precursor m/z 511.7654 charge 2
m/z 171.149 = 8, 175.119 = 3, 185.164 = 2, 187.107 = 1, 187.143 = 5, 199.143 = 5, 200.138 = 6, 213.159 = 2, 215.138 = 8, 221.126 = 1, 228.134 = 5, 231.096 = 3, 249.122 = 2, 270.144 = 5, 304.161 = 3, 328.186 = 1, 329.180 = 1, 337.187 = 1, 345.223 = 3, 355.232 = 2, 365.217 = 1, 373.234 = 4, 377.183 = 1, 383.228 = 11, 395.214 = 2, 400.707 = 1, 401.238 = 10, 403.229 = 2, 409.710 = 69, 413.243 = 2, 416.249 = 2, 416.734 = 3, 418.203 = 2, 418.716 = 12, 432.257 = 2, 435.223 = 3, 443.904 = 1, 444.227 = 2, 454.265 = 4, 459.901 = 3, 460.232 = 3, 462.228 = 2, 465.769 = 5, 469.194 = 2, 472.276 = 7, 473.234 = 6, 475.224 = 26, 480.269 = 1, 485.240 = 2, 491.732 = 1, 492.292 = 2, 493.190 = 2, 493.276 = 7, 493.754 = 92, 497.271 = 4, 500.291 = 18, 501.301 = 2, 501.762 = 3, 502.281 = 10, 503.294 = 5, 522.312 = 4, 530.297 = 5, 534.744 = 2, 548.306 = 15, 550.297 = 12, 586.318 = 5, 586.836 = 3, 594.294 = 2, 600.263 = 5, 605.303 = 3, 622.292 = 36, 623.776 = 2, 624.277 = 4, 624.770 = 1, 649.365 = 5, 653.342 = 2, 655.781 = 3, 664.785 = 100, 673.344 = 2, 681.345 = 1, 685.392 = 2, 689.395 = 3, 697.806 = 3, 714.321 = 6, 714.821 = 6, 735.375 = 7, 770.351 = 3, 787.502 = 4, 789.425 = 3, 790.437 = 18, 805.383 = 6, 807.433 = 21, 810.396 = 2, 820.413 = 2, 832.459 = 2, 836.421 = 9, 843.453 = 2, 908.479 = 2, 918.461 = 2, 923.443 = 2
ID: VSTLFGNER, probability 0.99
Elemental formula: C44H71N13O15; Calculated mass: 1021.5193 Da; Error: -2.9 ppm; Matched intensity: 30%; Measured neutral mass: 1021.516 Da; Residues whose order the peaks leave open: none
Peak identities: y1 175.12 | b2 187.11 | b3-H2O 270.14 | y2 304.16 | b4-H2O 383.23 | b4 401.24 | y7-H2O 2+ 409.71 | y3 418.20 | y7 2+ 418.72 | y8 2+ 462.23 | y4 475.22 | b5-H2O 530.30 | b5 548.31 | y5 622.29 | y6 735.38 | y7 836.42

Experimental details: Peptides were generated by digestion with trypsin. Mass spectrometer LTQ Orbitrap Velos, fragmentation CID.